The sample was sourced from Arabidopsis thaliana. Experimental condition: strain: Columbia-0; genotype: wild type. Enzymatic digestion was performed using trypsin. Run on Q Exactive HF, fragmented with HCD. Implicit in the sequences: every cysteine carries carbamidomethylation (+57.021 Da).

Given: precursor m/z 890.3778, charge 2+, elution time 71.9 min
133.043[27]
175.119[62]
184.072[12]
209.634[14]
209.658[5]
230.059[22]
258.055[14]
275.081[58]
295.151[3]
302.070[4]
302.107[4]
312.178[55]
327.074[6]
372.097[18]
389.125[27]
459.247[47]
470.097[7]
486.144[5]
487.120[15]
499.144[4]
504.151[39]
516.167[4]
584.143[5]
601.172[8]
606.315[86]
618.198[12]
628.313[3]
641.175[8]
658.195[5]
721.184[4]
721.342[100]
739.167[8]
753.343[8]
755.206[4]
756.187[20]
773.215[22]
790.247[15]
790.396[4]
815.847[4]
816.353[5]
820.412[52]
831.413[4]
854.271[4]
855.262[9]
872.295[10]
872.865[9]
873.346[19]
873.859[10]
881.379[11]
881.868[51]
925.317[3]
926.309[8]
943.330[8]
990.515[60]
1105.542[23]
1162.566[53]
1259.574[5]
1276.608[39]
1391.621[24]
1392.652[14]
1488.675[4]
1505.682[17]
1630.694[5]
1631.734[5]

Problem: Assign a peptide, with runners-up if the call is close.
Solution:
  CNNDNGDVAVDFFHR (99%)

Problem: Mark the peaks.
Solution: a1 133.043, y1 175.119, b2-NH3 258.055, b2 275.081, y2-NH3 295.151, y2 312.178, b3-NH3 372.097, b3 389.125, y3 459.247, b4-H2O 486.144, b4-NH3 487.120, b4 504.151, b5-NH3 601.172, y4 606.315, b5 618.198, b6-NH3 658.195, y5 721.342, y13^2+ 753.343, b7-NH3 773.215, b7 790.247, y6 820.412, precursor-H2O^2+ 881.379, precursor-NH3^2+ 881.868, b9-NH3 943.330, y8 990.515, y9 1105.542, y10 1162.566, y11-NH3 1259.574, y11 1276.608, y13 1505.682

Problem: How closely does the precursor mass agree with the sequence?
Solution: The deviation from the calculated m/z of 890.3788 is -1.1 ppm.

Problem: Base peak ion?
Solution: Ion y5 is the peak at m/z 721.342: the last 5 residues (DFFHR), charge 1+.